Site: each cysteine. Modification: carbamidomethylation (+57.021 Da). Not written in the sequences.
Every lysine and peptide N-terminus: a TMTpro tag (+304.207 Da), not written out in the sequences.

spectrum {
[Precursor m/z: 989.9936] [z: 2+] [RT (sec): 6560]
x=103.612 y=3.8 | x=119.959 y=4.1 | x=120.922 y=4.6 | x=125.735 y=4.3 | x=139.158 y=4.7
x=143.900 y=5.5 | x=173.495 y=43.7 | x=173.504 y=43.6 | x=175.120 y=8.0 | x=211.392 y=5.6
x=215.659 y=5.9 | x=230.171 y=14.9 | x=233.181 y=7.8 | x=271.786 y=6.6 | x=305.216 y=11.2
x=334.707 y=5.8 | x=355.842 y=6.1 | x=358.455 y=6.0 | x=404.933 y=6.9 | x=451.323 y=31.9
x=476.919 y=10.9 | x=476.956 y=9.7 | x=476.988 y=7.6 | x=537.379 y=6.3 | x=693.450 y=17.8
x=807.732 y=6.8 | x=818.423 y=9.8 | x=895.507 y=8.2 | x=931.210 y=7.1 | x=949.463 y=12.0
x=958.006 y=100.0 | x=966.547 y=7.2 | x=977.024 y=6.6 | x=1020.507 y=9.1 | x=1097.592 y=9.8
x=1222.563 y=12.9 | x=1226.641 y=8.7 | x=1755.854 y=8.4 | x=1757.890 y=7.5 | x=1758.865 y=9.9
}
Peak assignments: 451.323 (y1 +K), 693.450 (y3 +EL), 895.507 (y5 +SD), 966.547 (y6 +A), 1097.592 (y7 +M), 1226.641 (y8 +E), 818.423 (b5-CH4SO), 949.463 (b6-CH4SO), 1020.507 (b7-CH4SO), 1222.563 (b9-CH4SO), 958.006 (precursor-CH4SO++), 305.216 (tag ion)
Candidates, best first:
* M[+15.9949]TAEEMASDELK - probable
Modifications: oxidation on M1 | Formula: C70[13C]14H141N15[15N]4O30S2 | Backbone bonds with an ion: 6 of 11 | Protein match: Transcription elongation factor A protein 1 (Tcea1, P10711) | Organism: Mus musculus | Order not fixed by the main ion series: M1-E4, S8-D9, E10-L11

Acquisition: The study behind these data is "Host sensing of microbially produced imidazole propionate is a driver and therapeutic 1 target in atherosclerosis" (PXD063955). Source species: Mus musculus. Protease for the digest: trypsin. MS instrument: Orbitrap Fusion | fragmentation: HCD.